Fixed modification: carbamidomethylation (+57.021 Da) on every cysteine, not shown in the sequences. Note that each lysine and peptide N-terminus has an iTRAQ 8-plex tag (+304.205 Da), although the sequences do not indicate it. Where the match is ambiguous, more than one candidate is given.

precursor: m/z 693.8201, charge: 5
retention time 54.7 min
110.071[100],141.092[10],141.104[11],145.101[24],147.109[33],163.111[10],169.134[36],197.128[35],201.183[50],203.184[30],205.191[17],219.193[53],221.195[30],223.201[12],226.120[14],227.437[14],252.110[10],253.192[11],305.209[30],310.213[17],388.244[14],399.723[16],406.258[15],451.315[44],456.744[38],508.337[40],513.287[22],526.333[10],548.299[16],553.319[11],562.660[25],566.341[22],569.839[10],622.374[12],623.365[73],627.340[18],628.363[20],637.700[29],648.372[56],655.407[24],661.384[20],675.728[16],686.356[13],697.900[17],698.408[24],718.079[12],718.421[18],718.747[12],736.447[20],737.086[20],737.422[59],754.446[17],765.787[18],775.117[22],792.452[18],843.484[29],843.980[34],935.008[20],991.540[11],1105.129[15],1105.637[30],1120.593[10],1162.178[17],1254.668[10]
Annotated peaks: 110.071 = imm H, 305.209 = tag ion, 310.213 = IPV internal, 399.723 = b4 2+, 451.315 = y1, 456.744 = b5 2+, 513.287 = b6 2+, 548.299 = b2, 562.660 = b9 3+, 622.374 = y3, 627.340 = b8 2+, 637.700 = b11 3+, 661.384 = b3, 718.079 = b13 3+, 737.086 = b14 3+, 843.484 = b9 2+, 843.980 = b9 2+ M+1, 1105.129 = b14 2+, 1105.637 = b14 2+ M+1
Top candidate: NELHNLLDKPQLQGIPVLVLGNK, probability 0.98
Calculated monoisotopic mass: 3464.0647 Da
Bond coverage: 12 of 22
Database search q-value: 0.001
Precursor neutral mass: 3464.064 Da
Residues the ladder does not order: N1-E2, L7-D8, P10-Q11, L12-Q13, I15-L20, G21-N22

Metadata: The sample was sourced from Capra hircus. Conditions of this sample: strain: Anhui white goat; material: ovary; itraq mix: prepubertal and pubertal ovaries. Enzymatic digestion was performed using trypsin. These spectra were measured on Q Exactive HF.